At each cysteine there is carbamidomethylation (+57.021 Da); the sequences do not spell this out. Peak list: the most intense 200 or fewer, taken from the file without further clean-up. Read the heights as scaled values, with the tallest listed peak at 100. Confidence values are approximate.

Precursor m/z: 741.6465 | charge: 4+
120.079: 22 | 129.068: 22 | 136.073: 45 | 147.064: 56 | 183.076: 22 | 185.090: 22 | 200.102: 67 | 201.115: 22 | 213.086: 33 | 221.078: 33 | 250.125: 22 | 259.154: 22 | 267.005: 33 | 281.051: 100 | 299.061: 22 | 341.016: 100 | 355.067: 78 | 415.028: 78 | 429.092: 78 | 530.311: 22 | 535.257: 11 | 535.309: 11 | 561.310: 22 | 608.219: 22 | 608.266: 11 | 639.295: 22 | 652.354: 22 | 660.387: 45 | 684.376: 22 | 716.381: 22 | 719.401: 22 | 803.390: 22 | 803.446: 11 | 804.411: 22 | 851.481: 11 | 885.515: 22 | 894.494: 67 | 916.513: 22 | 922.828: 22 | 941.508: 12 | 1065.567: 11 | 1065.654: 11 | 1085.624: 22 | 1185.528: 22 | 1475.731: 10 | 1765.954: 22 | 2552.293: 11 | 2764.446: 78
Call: AQPDITETVKDADLVVFNLPHQFLPR
How sure: highly likely
Formula: C135H211N35O40 | Neutral mass: 2962.557 Da
Explained peaks:
660.387 → y5
894.494 → y7
561.310 → y9²⁺
684.376 → y11²⁺
1765.954 → y15
851.481 → y22³⁺
2764.446 → y24
200.102 → b2
183.076 → b2-NH3
1065.567 → b10-H2O
120.079 → imm F

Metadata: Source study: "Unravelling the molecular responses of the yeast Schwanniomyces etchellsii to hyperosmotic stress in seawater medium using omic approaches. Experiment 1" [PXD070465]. Sample conditions: organism: Schwanniomyces etchellsii; strain: CECT 11406; material: yeast cells. The digestion used trypsin. The data come from TripleTOF 6600+.